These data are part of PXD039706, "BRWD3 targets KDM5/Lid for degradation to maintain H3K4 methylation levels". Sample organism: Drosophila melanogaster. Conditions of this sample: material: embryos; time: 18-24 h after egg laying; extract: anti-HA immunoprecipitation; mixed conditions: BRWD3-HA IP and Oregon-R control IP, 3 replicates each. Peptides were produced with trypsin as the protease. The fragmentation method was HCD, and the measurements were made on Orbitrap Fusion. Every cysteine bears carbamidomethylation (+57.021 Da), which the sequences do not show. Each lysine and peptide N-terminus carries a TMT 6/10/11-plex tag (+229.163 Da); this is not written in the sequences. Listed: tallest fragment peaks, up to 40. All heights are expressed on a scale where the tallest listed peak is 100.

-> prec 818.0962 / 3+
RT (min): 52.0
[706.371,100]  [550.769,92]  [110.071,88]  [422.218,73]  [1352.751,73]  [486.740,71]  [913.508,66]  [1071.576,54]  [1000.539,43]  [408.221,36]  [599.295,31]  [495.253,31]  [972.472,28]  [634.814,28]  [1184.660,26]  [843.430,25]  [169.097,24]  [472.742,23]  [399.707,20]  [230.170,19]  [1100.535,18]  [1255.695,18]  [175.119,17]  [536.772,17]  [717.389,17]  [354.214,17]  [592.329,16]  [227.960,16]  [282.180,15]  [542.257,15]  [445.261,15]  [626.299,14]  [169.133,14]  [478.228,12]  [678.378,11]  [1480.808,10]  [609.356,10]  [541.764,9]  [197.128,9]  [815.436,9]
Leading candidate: SQFNHEQPALASPVASSTPVR
Match confidence: near certain, 99%
Alternative assignments: nothing close
Modified residues: only the fixed ones; Chemical formula: C104[13C]4H171N30[15N]O34; Error: -1.7 ppm; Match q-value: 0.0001; Protein match: GH03748p1 (Dmel\CG42353, Q9VXJ7); Protein's organism: Drosophila melanogaster; Order not shown by the fragments: S1-Q2, P13-V14, A15-V20
Ions assigned: {"110.071": "immonium H", "169.097": "int. PA", "169.133": "int. PV-CO", "175.119": "y1", "197.128": "int. PV", "230.170": "intact tag", "282.180": "int. PAL", "354.214": "y3-NH3", "422.218": "b5 2+", "445.261": "b2", "478.228": "b6-NH3 2+", "486.740": "b6 2+", "541.764": "b7-H2O 2+", "542.257": "b7-NH3 2+", "550.769": "b7 2+", "592.329": "b3", "599.295": "b8 2+", "626.299": "b9-NH3 2+", "634.814": "b9 2+", "678.378": "a4", "706.371": "b4", "717.389": "y7", "815.436": "a5", "843.430": "b5", "913.508": "y9", "972.472": "b6", "1000.539": "y10", "1071.576": "y11", "1100.535": "b7", "1184.660": "y12", "1255.695": "y13", "1352.751": "y14", "1480.808": "y15"}